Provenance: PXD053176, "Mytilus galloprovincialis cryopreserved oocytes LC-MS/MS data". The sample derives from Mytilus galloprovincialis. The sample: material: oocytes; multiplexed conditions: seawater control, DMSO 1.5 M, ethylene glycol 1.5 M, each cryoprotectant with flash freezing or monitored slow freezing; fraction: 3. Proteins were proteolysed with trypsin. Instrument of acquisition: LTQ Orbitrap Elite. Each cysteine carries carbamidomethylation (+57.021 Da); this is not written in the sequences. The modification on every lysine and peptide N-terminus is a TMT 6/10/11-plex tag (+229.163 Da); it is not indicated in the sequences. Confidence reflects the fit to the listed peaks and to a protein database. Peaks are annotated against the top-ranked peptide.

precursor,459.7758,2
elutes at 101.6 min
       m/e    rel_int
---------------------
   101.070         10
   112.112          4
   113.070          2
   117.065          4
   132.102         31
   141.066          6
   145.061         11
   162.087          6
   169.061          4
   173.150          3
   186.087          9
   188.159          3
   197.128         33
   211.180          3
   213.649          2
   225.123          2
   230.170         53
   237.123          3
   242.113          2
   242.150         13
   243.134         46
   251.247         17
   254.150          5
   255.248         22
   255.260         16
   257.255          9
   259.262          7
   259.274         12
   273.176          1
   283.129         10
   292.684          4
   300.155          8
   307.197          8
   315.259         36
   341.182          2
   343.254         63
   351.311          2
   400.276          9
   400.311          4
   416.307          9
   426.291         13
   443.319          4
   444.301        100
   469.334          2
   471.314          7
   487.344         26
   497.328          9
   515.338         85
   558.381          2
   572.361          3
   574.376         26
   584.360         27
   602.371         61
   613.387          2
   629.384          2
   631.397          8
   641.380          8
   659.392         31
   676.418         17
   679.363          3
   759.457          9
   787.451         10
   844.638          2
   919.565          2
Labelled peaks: y(1) at 132.102 | b(1) at 343.254 | b(2) at 444.301 | b(3) at 515.338 | b(4) at 602.371 | b(5) at 659.392 | b(6) at 787.451 | y(2)-H2O at 242.150 | y(2)-NH3 at 243.134 | y(3)-NH3 at 300.155 | b(2)-H2O at 426.291 | b(3)-H2O at 497.328 | b(4)-H2O at 584.360 | b(5)-H2O at 641.380 | a(1) at 315.259 | a(2) at 416.307 | a(3) at 487.344 | a(4) at 574.376 | a(5) at 631.397 | a(6) at 759.457 | internal SG-CO at 117.065 | internal SG at 145.061 | internal GQ at 186.087 | immonium Q at 101.070 | whole tag at 230.170
Leading candidate: ITASGQL
ID confidence: confident, 99%
Could also be: n/a
Theoretical neutral mass: 917.5385 Da
Matched intensity: 74%
Backbone bonds with an ion: 6 of 6
Protein: Peptidyl-prolyl cis-trans isomerase (MGAL_10B026660, A0A8B6BIH5)
Residues: 172-178